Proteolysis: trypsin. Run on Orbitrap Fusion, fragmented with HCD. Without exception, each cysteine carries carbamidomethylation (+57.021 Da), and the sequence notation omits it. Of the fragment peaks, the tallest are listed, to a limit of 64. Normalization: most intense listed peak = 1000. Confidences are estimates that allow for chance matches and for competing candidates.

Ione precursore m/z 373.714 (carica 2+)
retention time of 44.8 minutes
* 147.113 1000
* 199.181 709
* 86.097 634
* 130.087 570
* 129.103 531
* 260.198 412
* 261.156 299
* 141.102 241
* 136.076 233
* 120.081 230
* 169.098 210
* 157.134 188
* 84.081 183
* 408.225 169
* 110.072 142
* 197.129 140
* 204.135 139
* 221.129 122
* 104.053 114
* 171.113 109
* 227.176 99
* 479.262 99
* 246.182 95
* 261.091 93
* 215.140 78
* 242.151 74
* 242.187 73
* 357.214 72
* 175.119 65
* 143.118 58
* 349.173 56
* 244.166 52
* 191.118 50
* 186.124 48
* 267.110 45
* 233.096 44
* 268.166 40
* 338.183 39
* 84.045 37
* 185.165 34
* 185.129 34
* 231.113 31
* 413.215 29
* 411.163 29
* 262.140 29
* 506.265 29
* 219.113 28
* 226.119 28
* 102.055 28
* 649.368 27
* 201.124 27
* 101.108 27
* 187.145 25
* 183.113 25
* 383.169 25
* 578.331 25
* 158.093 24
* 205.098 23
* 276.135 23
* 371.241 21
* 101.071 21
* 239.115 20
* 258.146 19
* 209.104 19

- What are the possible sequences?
  PAVAFGGK (99%)

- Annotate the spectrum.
  84.081 -> immonium K-17 | 101.108 -> immonium K | 120.081 -> immonium F | 129.103 -> y1-18 | 130.087 -> y1-17 | 141.102 -> a2 | 147.113 -> y1 | 169.098 -> b2 | 186.124 -> y2-18 | 204.135 -> y2 | 242.151 -> internal-AVA | 261.156 -> y3 | 268.166 -> b3 | 276.135 -> internal-AFG | 408.225 -> y4 | 479.262 -> y5 | 578.331 -> y6 | 649.368 -> y7

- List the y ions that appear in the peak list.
  y1, y2, y3, y4, y5, y6 and y7.

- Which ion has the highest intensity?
  Ion: y1. m/z: 147.113. Corresponds to the last residue (K), charge 1+.